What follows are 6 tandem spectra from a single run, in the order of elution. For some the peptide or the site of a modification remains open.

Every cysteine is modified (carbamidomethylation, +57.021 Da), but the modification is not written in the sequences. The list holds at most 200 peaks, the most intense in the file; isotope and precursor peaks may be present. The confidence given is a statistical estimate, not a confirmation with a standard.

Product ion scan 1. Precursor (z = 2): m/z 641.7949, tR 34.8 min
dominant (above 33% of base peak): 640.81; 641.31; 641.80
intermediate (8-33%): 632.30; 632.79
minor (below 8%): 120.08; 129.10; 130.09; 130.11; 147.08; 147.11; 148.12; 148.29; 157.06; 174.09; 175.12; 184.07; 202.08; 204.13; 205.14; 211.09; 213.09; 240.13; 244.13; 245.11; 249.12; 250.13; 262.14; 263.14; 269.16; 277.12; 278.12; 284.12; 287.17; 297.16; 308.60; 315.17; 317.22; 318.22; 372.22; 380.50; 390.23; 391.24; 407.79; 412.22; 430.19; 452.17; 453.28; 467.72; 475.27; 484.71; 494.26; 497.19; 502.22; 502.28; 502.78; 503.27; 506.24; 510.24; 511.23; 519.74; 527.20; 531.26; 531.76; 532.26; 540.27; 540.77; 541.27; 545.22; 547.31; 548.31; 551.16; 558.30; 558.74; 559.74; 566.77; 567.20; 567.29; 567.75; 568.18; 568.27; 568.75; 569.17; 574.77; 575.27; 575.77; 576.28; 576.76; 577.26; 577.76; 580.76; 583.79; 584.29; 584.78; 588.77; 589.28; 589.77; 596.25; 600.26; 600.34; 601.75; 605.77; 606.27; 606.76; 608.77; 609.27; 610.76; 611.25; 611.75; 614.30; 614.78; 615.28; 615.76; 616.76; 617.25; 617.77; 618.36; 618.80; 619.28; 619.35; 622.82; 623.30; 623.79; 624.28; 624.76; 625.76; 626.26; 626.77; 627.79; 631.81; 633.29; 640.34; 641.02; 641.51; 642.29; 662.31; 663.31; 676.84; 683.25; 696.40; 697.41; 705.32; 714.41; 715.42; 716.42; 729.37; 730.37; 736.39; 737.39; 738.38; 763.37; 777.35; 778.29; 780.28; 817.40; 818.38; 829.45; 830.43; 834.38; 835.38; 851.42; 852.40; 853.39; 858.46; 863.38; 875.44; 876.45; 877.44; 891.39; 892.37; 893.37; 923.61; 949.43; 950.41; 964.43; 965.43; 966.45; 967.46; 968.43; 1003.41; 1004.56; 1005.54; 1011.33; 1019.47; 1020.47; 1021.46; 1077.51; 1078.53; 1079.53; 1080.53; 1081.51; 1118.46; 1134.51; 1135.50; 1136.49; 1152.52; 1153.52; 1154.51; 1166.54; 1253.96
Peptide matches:
- NSLDDPNLKDK with an aluminium ion in place of three protons (+23.958 Da) (unlocalised), 0.90
Annotation: 641.80 [prec++]; 632.79 [prec-H2O++]; 714.41 [y6+]; 262.14 [y2+]; 633.29 [prec-NH3++]; 129.10 [y1-H2O+]; 147.11 [y1+]; 202.08 [b2+]; 715.42 [y6+ M+1]; 174.09 [a2+]; 968.43 [y8+]; 575.77 [y10-H2O++]; 390.23 [y3+]; 1021.46 [b9+]; 315.17 [b3+]; 1136.49 [b10+]; 297.16 [b3-H2O+]; 130.09 [y1-NH3+]; 584.78 [y10++]; 569.17 [b5+]; 893.37 [b8+]; 244.13 [y2-H2O+]; 780.28 [b7+]; 559.74 [b10-H2O++]; 532.26 [y9-H2O++]; 600.34 [y5-NH3+]; 430.19 [b4+]; 484.71 [y8++]; 263.14 [y2+ M+1]; 245.11 [y2-NH3+]; 950.41 [y8-H2O+]; 716.42 [y6+ M+2]; 835.38 [y7-H2O+]; 696.40 [y6-H2O+]; 853.39 [y7+]; 1118.46 [b10-H2O+]; 372.22 [y3-H2O+]; 148.12 [y1+ M+1]; 184.07 [b2-H2O+]; 1081.51 [y9+]; 130.11 [y1-H2O+ M+1]; 287.17 [a3+]; 453.28 [int. PNLK]; 511.23 [b9++]; 551.16 [b5-H2O+]; 502.22 [b9-H2O++]; 391.24 [y3+ M+1]

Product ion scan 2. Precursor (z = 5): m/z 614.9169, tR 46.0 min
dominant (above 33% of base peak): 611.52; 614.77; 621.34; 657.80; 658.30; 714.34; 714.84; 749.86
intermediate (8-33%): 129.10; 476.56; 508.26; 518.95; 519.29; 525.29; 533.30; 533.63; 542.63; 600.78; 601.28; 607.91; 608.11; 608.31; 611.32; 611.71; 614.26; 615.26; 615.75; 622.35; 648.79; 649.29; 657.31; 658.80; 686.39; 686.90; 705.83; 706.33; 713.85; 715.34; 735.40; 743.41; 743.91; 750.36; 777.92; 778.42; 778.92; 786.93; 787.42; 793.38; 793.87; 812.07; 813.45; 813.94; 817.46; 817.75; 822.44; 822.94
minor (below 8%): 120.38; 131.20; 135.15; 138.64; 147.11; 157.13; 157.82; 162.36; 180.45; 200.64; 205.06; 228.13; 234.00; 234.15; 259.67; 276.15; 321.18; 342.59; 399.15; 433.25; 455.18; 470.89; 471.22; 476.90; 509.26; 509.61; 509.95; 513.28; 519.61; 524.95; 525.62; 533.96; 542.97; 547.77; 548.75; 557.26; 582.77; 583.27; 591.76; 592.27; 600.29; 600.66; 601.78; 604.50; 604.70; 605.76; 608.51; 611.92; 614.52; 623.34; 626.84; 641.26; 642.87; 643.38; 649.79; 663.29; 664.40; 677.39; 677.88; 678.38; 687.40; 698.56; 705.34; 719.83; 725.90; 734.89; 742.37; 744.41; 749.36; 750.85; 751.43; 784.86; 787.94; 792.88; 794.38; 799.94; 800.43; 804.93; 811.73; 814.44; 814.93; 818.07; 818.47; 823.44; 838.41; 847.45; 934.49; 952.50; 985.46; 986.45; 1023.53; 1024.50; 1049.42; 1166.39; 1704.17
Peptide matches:
- KTMFLPVKPLESNSALNSQNEHTEVQ[+0.9840]K, 0.95
Molecular formula: C133H216N36O45S | Mass error: +1.3 ppm | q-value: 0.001 | Protein: Pre-mRNA-splicing factor cwf28 (cwf28, O43031) | Protein positions: 247-273
Annotation: 657.80 [y11++]; 714.34 [y12++]; 658.30 [y11++ M+1]; 714.84 [y12++ M+1]; 621.34 [b5+]; 611.52 [prec-NH3^5]; 749.86 [y13++]; 600.78 [y10++]; 611.71 [prec-NH3^5 M+1]; 813.94 [b15-NH3++]; 778.42 [b14-NH3++]; 793.38 [y14++]; 750.36 [y13++ M+1]; 508.26 [b4+]; 743.91 [b13++ M+1]; 777.92 [b14-H2O++]; 601.28 [y10++ M+1]; 611.32 [prec-H2O^5]; 129.10 [y1-H2O+]; 822.94 [b15++ M+1]; 743.41 [b13++]; 778.92 [b14-NH3++ M+1]; 715.34 [y12++ M+2]; 649.29 [y11-NH3++]; 822.44 [b15++]; 705.83 [y12-NH3++]; 658.80 [y11++ M+2]; 648.79 [y11-H2O++]; 622.35 [b5+ M+1]; 786.93 [b14++]; 817.46 [b7+]; 813.45 [b15-H2O++]; 686.39 [b12++]; 476.56 [y12+++]; 787.42 [b14++ M+1]; 706.33 [y12-NH3++ M+1]; 677.39 [b12-H2O++]; 814.44 [b15-NH3++ M+1]; 705.34 [y12-H2O++]; 147.11 [y1+]; 744.41 [b13++ M+2]; 642.87 [b11++]; 823.44 [b15++ M+2]; 557.26 [y9++]; 649.79 [y11-NH3++ M+1]; 664.40 [int. PVKPLE]; 742.37 [y6+]; 734.89 [b13-NH3++]; 476.90 [y12+++ M+1]; 611.92 [prec-NH3^5 M+2]; 548.75 [y9-NH3++]; 228.13 [int. LN]; 985.46 [y8+]; 800.43 [b7-NH3+]; 784.86 [y14-NH3++]; 524.95 [b14+++]; 601.78 [y10++ M+2]; 509.26 [b4+ M+1]; 276.15 [y2+]; 592.27 [y10-NH3++]

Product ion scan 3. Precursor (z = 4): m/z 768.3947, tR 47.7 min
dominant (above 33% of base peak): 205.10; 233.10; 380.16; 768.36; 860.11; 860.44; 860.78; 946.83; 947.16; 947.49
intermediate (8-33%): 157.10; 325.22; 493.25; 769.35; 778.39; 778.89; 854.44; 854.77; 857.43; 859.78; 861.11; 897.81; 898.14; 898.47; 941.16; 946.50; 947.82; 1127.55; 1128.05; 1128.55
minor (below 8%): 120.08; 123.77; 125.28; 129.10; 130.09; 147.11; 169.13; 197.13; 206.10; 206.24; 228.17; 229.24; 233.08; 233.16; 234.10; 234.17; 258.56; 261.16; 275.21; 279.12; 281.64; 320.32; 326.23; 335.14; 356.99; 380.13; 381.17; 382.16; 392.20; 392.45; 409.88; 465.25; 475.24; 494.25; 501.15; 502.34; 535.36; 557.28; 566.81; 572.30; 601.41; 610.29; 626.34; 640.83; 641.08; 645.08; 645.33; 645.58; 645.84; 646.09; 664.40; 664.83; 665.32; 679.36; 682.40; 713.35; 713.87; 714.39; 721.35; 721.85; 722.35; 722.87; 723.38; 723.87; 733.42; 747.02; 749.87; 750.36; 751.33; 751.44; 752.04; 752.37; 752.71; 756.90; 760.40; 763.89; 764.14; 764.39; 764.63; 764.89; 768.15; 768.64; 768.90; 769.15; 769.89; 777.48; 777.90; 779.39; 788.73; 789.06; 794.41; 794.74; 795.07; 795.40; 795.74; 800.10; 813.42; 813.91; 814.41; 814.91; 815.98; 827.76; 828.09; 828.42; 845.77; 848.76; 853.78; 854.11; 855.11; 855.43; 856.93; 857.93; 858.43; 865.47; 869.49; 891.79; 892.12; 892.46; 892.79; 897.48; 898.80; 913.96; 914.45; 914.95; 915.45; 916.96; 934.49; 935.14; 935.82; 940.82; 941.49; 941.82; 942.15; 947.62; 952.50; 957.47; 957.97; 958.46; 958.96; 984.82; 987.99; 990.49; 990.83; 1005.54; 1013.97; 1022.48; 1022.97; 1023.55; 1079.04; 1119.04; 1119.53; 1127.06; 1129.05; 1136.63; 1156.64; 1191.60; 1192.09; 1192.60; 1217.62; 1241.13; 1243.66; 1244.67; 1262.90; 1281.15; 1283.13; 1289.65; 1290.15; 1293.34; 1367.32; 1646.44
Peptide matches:
- TMFLPVKPLESNSALNSQNEHTEVQ[+0.9840]KK, 0.70
- TMFLPVKPLESNSALNSQN[+0.9840]EHTEVQKK, 0.15
The doubt is over which residue is modified.
Protein: Pre-mRNA-splicing factor cwf28 (cwf28, O43031) | Protein positions: 248-274
Annotation for the leading candidate: 860.44 [y23+++ M+1]; 860.11 [y23+++]; 947.16 [y25+++ M+1]; 860.78 [y23+++ M+2]; 946.83 [y25+++]; 947.49 [y25+++ M+2]; 380.16 [b3+]; 205.10 [a2+]; 233.10 [b2+]; 898.14 [y24+++ M+1]; 898.47 [y24+++ M+2]; 897.81 [y24+++]; 1128.05 [y20++ M+1]; 1127.55 [y20++]; 861.11 [y23+++ M+3]; 947.82 [y25+++ M+3]; 493.25 [b4+]; 1128.55 [y20++ M+2]; 778.39 [y13++]; 778.89 [y13++ M+1]; 325.22 [int. PVK]; 857.43 [y15++]; 129.10 [y1-H2O+]; 721.85 [y12++]; 381.17 [b3+ M+1]; 795.07 [y21+++ M+1]; 813.91 [y14++]; 233.16 [int. FL-CO]; 857.93 [y15++ M+1]; 722.35 [y12++ M+1]; 814.41 [y14++ M+1]; 957.97 [y17++]; 465.25 [a4+]; 794.74 [y21+++]; 898.80 [y24+++ M+3]; 897.48 [b8-NH3+]; 120.08 [F immonium]; 197.13 [int. PV]; 958.46 [y17++ M+1]; 261.16 [int. FL]; 795.40 [y21+++ M+2]; 764.39 [prec-NH3++++ M+1]; 234.10 [b2+ M+1]; 206.10 [a2+ M+1]; 914.95 [y16++ M+1]; 1119.04 [y20-NH3++]; 914.45 [y16++]; 664.83 [y11++]; 664.40 [int. PVKPLE]; 779.39 [y13++ M+2]; 958.96 [y17++ M+2]; 764.14 [prec-NH3++++]; 828.09 [y22+++ M+1]; 494.25 [b4+ M+1]; 275.21 [y2+]; 147.11 [y1+]; 858.43 [y15++ M+2]; 763.89 [prec-H2O++++]; 752.04 [y20+++]; 1191.60 [y21++]; 814.91 [y14++ M+2]; 915.45 [y16++ M+2]; 279.12 [int. MF]; 1156.64 [b10+]; 169.13 [int. PV-CO]; 713.87 [b13-H2O++]; 1290.15 [y23++ M+1]; 749.87 [b14-NH3++]; 795.74 [y21+++ M+3]; 1289.65 [y23++]; 1022.48 [y18++]; 1243.66 [b11+]; 990.83 [y26+++ M+1]; 665.32 [y11++ M+1]; 828.42 [y22+++ M+2]; 713.35 [y12-NH3++]; 1129.05 [y20++ M+3]; 326.23 [int. PVK M+1]; 234.17 [int. FL-CO M+1]; 535.36 [int. PVKPL]; 764.63 [prec-NH3++++ M+2]; 827.76 [y22+++]; 764.89 [prec-NH3++++ M+3]; 557.28 [y9++]; 1013.97 [y18-NH3++]; 1241.13 [y22++]; 1079.04 [y19++]; 228.17 [int. VK]; 733.42 [y6+]; 990.49 [y26+++]; 130.09 [y1-NH3+]; 392.20 [int. MFL]; 679.36 [b12++]; 1244.67 [b11+ M+1]; 1281.15 [y23-NH3++]; 475.24 [b4-H2O+]; 572.30 [b5-H2O+]

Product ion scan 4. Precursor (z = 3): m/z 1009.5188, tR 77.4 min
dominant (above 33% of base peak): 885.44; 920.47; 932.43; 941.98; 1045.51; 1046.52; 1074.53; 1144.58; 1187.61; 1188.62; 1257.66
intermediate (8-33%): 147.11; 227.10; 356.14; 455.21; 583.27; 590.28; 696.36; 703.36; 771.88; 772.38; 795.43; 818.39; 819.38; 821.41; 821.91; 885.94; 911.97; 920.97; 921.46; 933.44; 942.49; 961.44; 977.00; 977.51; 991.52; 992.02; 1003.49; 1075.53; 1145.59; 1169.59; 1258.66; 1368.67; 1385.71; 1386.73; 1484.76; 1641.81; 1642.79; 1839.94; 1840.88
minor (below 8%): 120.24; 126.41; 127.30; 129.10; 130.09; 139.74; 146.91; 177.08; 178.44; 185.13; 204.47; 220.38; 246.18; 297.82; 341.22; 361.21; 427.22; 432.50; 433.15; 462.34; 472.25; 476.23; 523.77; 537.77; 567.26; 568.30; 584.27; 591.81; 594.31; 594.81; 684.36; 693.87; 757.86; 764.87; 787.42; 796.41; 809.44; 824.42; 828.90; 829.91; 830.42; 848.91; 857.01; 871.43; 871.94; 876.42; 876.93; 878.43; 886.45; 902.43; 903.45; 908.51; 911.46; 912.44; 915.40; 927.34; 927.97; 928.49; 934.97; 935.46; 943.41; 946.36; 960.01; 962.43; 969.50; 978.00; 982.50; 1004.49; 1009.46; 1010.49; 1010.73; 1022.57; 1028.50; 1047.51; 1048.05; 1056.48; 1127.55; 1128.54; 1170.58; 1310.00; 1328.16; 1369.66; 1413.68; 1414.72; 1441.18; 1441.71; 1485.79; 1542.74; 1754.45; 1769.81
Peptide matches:
- IATN[+0.9840]KESTDILPEEVQLVLNDLNDDVK, 0.90
Molecular formula: C130H216N32O50 | Mass error: +0.1 ppm | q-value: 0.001 | Protein: Pre-mRNA-splicing factor cwf28 (cwf28, O43031) | Protein positions: 125-151
Annotation: 1187.61 [b11+]; 1045.51 [y9+]; 932.43 [y8+]; 1144.58 [y10+]; 885.44 [b16++]; 1188.62 [b11+ M+1]; 1046.52 [y9+ M+1]; 941.98 [b17++]; 1257.66 [y11+]; 920.47 [y16++]; 1074.53 [b10+]; 356.14 [int. PEE]; 920.97 [y16++ M+1]; 583.27 [int. PEEVQ]; 885.94 [b16++ M+1]; 1385.71 [y12+]; 1145.59 [y10+ M+1]; 942.49 [b17++ M+1]; 455.21 [int. PEEV]; 933.44 [y8+ M+1]; 771.88 [b14++]; 696.36 [int. PEEVQL]; 818.39 [y7+]; 772.38 [b14++ M+1]; 590.28 [y5+]; 991.52 [b18++]; 961.44 [b9+]; 1258.66 [y11+ M+1]; 1075.53 [b10+ M+1]; 911.97 [y16-NH3++]; 992.02 [b18++ M+1]; 1839.94 [y16+]; 821.41 [b15++]; 227.10 [int. PE]; 1641.81 [b15+]; 1169.59 [b11-H2O+]; 147.11 [y1+]; 821.91 [b15++ M+1]; 703.36 [y6+]; 977.51 [y17++ M+1]; 921.46 [y16++ M+2]; 977.00 [y17++]; 476.23 [y4+]; 537.77 [b10++]; 246.18 [y2+]; 1127.55 [y10-NH3+]; 876.42 [b16-H2O++]; 915.40 [y8-NH3+]; 1542.74 [b14+]; 982.50 [b18-H2O++]; 1048.05 [b19++]; 978.00 [y17++ M+2]; 584.27 [int. PEEVQ M+1]; 1028.50 [y9-NH3+]; 185.13 [b2+]; 684.36 [y12-H2O++]; 361.21 [y3+]; 911.46 [y16-H2O++]; 433.15 [int. ESTD]; 129.10 [y1-H2O+]; 594.31 [b11++]; 1128.54 [y10-NH3+ M+1]; 594.81 [b11++ M+1]; 341.22 [int. VQL]; 130.09 [y1-NH3+]

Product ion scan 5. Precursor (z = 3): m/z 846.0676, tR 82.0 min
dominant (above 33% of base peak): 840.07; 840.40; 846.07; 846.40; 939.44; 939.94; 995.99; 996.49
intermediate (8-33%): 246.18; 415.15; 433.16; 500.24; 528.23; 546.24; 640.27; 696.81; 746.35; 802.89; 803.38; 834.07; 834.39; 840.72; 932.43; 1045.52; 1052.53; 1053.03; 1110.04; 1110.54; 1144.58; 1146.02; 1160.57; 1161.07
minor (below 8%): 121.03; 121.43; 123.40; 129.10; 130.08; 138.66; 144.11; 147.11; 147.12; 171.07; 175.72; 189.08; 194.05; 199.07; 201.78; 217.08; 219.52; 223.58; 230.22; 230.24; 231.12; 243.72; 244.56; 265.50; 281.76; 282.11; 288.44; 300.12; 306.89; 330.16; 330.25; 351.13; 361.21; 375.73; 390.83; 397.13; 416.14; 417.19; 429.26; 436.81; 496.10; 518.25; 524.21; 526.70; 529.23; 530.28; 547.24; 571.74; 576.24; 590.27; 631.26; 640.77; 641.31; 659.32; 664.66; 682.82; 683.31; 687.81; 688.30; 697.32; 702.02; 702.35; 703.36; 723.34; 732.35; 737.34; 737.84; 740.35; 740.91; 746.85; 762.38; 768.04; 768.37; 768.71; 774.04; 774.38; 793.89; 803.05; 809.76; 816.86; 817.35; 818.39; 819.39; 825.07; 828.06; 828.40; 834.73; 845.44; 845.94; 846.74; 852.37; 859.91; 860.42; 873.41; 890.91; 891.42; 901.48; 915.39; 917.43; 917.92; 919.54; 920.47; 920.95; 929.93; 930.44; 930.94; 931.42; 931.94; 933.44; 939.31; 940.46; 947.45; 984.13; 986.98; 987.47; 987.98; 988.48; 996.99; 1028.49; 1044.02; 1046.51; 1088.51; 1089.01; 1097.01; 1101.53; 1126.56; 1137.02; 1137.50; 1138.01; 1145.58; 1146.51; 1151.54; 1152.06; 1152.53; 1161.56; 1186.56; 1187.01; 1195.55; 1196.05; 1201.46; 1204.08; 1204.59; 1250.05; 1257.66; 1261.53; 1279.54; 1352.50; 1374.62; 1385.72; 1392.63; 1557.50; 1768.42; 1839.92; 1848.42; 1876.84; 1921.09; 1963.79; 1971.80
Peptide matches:
- ESTDILPEEVQLVLNDLNDDVK plus a calcium ion in place of two protons (+37.947 Da), site not determined, 0.90
Protein: Pre-mRNA-splicing factor cwf28 (cwf28, O43031) | Protein positions: 130-151
Annotation: 840.40 [prec-H2O+++ M+1]; 846.40 [prec+++ M+1]; 939.44 [y16++]; 939.94 [y16++ M+1]; 840.07 [prec-H2O+++]; 995.99 [y17++]; 846.07 [prec+++]; 996.49 [y17++ M+1]; 1045.52 [y9+]; 1110.54 [y19++ M+1]; 932.43 [y8+]; 1052.53 [y18++]; 1161.07 [y20++ M+1]; 1160.57 [y20++]; 528.23 [b5-H2O+]; 415.15 [b4-H2O+]; 1053.03 [y18++ M+1]; 433.16 [b4+]; 1110.04 [y19++]; 546.24 [b5+]; 1144.58 [y10+]; 1046.51 [y9+ M+1]; 774.38 [y20+++ M+1]; 987.47 [y17-NH3++]; 930.44 [y16-H2O++]; 300.12 [b3-H2O+]; 518.25 [a5+]; 774.04 [y20+++]; 1204.59 [y21++ M+1]; 703.36 [y6+]; 659.32 [b6+]; 933.44 [y8+ M+1]; 818.39 [y7+]; 361.21 [y3+]; 1257.66 [y11+]; 1145.58 [y10+ M+1]; 641.31 [b6-H2O+]; 996.99 [y17++ M+2]; 846.74 [prec+++ M+2]; 1204.08 [y21++]; 986.98 [y17-H2O++]; 1279.54 [b11+]; 590.27 [y5+]; 1261.53 [b11-H2O+]; 890.91 [y15++]; 1044.02 [y18-NH3++]; 1152.06 [y20-NH3++]; 547.24 [b5+ M+1]; 1161.56 [y20++ M+2]; 1101.53 [y19-NH3++]; 1374.62 [b12-H2O+]; 1028.49 [y9-NH3+]; 819.39 [y7+ M+1]; 1385.72 [y12+]; 130.08 [y1-NH3+]

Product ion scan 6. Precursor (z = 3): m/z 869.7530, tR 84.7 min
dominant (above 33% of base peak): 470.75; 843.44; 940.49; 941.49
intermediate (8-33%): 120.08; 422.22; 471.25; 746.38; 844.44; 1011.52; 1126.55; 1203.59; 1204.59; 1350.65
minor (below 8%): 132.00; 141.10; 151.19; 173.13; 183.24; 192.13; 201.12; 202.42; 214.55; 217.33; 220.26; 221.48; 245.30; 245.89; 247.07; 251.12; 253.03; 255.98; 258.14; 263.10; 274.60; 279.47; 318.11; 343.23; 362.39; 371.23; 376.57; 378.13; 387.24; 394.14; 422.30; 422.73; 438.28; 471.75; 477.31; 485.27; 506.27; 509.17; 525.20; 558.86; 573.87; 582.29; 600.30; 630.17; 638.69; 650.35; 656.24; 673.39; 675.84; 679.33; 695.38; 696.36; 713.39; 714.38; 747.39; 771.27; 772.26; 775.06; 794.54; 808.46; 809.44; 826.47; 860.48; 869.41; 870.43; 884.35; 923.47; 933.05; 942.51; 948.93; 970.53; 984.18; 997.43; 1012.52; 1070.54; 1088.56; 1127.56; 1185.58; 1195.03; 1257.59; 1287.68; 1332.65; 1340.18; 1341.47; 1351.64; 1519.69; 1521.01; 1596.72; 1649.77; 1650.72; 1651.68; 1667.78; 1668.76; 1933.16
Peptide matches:
- SLGINN[+0.9840]LLDFDFMDAPPPETLMR, 0.90
- SLGIN[+0.9840]NLLDFDFMDAPPPETLMR, 0.10
The doubt is over which residue is modified.
Molecular formula: C116H179N27O37S2 | Mass error: -1.0 ppm | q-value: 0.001 | Protein: Pre-mRNA-splicing factor ATP-dependent RNA helicase-like protein cdc28 (cdc28, Q10752) | Protein positions: 788-810
Annotation for the leading candidate: 940.49 [y8+]; 470.75 [y8++]; 941.49 [y8+ M+1]; 843.44 [y7+]; 471.25 [y8++ M+1]; 422.22 [y7++]; 1126.55 [y10+]; 1203.59 [b11+]; 120.08 [F immonium]; 844.44 [y7+ M+1]; 746.38 [y6+]; 1350.65 [b12+]; 1204.59 [b11+ M+1]; 1011.52 [y9+]; 1127.56 [y10+ M+1]; 509.17 [int. DFMD]; 394.14 [int. DFM]; 713.39 [b7+]; 826.47 [b8+]; 695.38 [b7-H2O+]; 422.73 [y7++ M+1]; 1088.56 [b10+]; 247.07 [int. MD]; 1257.59 [y11+]; 696.36 [b7-NH3+]; 809.44 [b8-NH3+]; 258.14 [b3+]; 378.13 [int. DFD]; 923.47 [b9-H2O+]; 808.46 [b8-H2O+]; 747.39 [y6+ M+1]; 1012.52 [y9+ M+1]; 263.10 [int. DF]; 173.13 [a2+]; 1596.72 [b14+]; 1332.65 [b12-H2O+]; 371.23 [b4+]; 471.75 [y8++ M+2]; 1070.54 [b10-H2O+]; 506.27 [y9++]; 318.11 [int. MDA]; 1650.72 [b15-NH3+]; 201.12 [b2+]; 582.29 [b6-H2O+]; 1185.58 [b11-H2O+]; 485.27 [b5+]; 1519.69 [y13+]; 525.20 [int. DFDF]; 343.23 [a4+]

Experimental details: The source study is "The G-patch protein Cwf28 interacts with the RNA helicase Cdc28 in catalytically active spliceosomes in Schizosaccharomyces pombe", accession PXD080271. This one is from Schizosaccharomyces pombe. The sample: strain: h- cwf28-TAP::KanMX4; genotype: Cwf28 C-terminally TAP-tagged; material: tandem affinity purification eluate from cells; treatment: bait: Cwf28-TAP; medium: YE + 5S, 32 °C; extract: tandem affinity purification, tryptic digest. For digestion, trypsin was used. The peptide ions were fragmented by HCD; the mass spectrometer was LTQ Orbitrap Elite.